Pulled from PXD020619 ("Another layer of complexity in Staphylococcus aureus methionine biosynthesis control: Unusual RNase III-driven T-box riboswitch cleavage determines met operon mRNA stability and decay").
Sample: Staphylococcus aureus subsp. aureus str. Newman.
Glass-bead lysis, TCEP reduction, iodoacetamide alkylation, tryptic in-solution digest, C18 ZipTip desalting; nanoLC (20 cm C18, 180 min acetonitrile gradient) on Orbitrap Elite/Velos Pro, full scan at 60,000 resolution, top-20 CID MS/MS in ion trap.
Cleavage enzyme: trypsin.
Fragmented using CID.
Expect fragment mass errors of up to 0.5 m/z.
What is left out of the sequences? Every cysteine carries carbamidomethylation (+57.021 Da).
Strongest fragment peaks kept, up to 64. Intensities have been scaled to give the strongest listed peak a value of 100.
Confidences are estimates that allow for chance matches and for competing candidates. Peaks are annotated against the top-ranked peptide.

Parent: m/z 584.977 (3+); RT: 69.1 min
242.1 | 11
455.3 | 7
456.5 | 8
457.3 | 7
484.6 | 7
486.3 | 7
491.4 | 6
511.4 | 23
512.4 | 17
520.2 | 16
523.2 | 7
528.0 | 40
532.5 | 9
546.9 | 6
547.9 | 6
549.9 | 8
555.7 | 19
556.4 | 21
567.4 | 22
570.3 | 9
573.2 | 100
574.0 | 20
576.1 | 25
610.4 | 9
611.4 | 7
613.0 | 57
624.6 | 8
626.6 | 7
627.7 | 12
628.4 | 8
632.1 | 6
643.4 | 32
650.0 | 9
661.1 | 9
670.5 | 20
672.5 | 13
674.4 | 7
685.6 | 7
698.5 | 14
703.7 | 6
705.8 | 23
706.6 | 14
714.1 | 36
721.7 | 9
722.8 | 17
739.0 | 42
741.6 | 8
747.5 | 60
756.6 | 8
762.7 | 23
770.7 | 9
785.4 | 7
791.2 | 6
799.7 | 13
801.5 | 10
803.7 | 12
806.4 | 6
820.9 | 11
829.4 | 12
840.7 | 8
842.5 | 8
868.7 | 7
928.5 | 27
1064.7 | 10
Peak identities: y2 +SK(+8.01) 242.1, y7 643.4, y9 +AA 785.4, y10 +G 842.5, y16 2+ 650.0, y19 2+ +IGA 770.7, b6 455.3, b13 2+ 484.6, b14 2+ +A 520.2, b15 2+ +A 555.7, b20 2+ 756.6, b21 2+ +S 799.7, b14-H2O 2+ 511.4, b15-H2O 2+ 546.9, b20-H2O 2+ 747.5, y8 or y18 2+ 714.1
Top candidate: AAAIGAGTAGVAGAAGAMAASK(+8.01), probability 0.99
Mods: a heavy SILAC label on K22
Theoretical neutral mass: 1751.9080 Da
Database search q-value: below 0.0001
Residues the ladder does not order: I4-A6, G7-A12, G16-A20